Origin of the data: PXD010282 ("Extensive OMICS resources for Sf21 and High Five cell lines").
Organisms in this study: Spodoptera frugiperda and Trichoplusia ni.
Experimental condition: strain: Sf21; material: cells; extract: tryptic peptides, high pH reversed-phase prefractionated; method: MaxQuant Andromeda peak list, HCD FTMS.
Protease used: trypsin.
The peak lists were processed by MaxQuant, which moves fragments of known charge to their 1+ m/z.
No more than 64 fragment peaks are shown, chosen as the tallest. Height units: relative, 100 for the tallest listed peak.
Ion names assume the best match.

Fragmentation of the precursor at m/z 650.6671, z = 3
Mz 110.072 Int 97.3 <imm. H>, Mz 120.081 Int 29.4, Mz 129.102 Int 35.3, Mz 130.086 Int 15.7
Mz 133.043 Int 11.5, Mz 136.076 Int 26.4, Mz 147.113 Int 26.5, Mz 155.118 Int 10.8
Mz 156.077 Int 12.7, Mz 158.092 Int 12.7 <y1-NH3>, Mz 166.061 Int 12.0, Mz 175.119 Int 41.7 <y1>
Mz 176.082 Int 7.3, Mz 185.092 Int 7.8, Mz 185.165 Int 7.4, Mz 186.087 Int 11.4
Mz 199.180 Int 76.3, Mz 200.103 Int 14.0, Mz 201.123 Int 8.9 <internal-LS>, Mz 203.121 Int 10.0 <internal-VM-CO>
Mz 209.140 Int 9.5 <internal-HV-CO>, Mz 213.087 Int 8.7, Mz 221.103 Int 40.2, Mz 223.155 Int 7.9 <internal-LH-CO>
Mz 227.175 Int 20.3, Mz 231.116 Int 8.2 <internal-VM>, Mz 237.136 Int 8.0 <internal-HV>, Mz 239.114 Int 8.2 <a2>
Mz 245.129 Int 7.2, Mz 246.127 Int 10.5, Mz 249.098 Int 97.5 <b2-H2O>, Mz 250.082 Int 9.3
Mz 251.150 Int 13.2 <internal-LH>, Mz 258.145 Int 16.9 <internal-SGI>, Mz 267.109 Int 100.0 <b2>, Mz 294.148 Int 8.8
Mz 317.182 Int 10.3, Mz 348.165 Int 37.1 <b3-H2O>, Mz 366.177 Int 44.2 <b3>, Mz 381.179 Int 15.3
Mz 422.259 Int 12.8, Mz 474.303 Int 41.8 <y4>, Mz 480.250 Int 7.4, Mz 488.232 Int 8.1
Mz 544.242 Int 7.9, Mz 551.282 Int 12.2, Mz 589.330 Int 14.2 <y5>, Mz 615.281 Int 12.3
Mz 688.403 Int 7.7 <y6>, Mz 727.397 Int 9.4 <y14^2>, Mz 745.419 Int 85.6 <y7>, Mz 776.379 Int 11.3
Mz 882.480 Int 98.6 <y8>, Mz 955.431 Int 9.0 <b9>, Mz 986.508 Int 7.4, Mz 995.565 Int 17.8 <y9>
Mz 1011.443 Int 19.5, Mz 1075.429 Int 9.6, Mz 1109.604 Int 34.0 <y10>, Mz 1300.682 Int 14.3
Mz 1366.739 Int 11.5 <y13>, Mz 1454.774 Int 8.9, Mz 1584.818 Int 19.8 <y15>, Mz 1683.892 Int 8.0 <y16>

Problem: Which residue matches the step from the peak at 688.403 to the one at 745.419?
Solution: Gap: 57.016 | Match: glycine (G) | Residue mass: 57.021

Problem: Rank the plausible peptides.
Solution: {"EHVMSSGINLHGVDLSVR": "almost certain"}

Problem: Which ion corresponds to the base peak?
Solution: m/z 267.109 is b2: the first 2 residues (EH), charge 1+.

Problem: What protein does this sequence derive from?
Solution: Cullin-3 isoform X1 (LOC118273232, A0A9R0DAA4, Spodoptera frugiperda), residues 489 to 506.

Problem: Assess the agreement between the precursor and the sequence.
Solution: The theoretical m/z is 650.6669, which gives an error of +0.3 ppm.